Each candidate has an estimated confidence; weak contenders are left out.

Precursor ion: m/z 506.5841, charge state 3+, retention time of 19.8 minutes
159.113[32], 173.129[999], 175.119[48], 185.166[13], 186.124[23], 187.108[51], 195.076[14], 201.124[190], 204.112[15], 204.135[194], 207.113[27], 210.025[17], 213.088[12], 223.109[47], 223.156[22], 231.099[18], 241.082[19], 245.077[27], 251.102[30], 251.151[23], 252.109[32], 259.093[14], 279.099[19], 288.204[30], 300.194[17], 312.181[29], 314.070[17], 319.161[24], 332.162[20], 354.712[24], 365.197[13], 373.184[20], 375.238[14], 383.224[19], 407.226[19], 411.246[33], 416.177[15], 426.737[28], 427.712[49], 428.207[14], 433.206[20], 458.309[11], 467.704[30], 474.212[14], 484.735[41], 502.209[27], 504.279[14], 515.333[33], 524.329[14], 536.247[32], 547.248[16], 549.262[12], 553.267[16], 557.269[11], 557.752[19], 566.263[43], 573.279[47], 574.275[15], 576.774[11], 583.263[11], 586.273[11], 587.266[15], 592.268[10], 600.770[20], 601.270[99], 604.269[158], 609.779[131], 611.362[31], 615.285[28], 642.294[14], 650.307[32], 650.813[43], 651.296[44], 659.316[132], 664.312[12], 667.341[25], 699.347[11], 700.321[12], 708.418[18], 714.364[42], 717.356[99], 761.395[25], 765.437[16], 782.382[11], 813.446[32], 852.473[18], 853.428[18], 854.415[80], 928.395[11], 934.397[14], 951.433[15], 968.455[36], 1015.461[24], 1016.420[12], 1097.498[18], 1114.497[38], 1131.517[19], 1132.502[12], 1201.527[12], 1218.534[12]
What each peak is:
  173.129 a2
  204.135 y2
  201.124 b2
  604.269 y6
  659.316 y12++
  609.779 y11++
  601.270 y11-NH3++
  717.356 y7
  854.415 y8
  187.108 y2-NH3
  427.712 y8++
  223.109 int. SY-CO
  650.813 y12-H2O++ iso1
  566.263 y10++
  484.735 y9++
  1114.497 y10-NH3
  968.455 y9
  650.307 y12-H2O++
  252.109 int. NH
  251.102 int. SY
  502.209 int. SYNH
  319.161 y3
  186.124 y2-H2O
  251.151 int. HL
  223.156 int. HL-CO
  433.206 y4
  600.770 y11-H2O++
  1131.517 y10
  557.752 y10-NH3++
  300.194 b3
  547.248 y5
  951.433 y9-NH3
  416.177 y4-NH3
  365.197 int. NHL
  1201.527 y11-NH3
  700.321 y7-NH3
  699.347 y7-H2O
First choice: SIVSYNHLGNNDGK 99%
Mods: none | Molecular formula: C64H100N20O23 | Calculated mass: 1516.7270 Da | Precursor mass error: +2.3 ppm | Backbone bonds with an ion: 11 of 13 | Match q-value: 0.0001 | Precursor neutral mass: 1516.730 Da | Order taken from the database: S1-I2, G13-K14
Probably co-isolated: EEYDESGPSIVHR (3+, m/z 506.57): y1 175.119, b2 259.093, y2 312.181, y3 411.246, y4 524.329, y5 611.362, y6 708.418, y7 765.437, y8 852.473

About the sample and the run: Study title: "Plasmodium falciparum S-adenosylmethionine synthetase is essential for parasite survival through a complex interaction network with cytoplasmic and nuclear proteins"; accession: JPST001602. Sample details: organism: Plasmodium falciparum; strain: NF54; extract: streptavidin pull-down of biotinylated proteins; method: nanoLC-MS/MS Orbitrap Exploris 480 DDA positive mode. The digestion used trypsin. Fragment ions were generated by HCD.